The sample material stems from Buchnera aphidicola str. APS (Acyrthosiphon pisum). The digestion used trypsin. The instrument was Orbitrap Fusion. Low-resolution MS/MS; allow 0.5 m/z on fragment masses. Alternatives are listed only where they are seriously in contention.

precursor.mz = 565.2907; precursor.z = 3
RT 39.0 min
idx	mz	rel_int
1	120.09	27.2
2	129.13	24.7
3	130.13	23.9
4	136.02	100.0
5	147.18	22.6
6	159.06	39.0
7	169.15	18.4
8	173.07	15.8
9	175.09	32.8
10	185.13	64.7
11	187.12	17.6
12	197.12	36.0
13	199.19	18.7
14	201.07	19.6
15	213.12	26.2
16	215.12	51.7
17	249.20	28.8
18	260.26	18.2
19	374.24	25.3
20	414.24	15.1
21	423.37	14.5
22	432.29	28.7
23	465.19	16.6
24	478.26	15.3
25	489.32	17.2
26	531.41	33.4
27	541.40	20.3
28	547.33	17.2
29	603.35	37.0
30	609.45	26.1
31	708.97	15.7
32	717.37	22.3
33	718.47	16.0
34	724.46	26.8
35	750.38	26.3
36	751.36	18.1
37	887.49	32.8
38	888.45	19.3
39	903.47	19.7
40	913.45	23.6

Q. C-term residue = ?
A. Arginine, i.e. R.

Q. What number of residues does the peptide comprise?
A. 15 residues.

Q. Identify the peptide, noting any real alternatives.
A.
1. EAVITVPAYFNDAQR, very high

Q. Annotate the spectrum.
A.
| m/z | ion |
|---|---|
| 120.09 | imm. F |
| 136.02 | imm. Y |
| 173.07 | a2 |
| 175.09 | y1 |
| 201.07 | b2 |
| 374.24 | y3 |
| 489.32 | y4 |
| 541.40 | y9(2+) |
| 603.35 | y5 |
| 750.38 | y6 |
| 913.45 | y7 |

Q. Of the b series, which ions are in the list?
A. b2.

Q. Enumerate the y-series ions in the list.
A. y1, y3, y4, y5, y6, y7 and y9.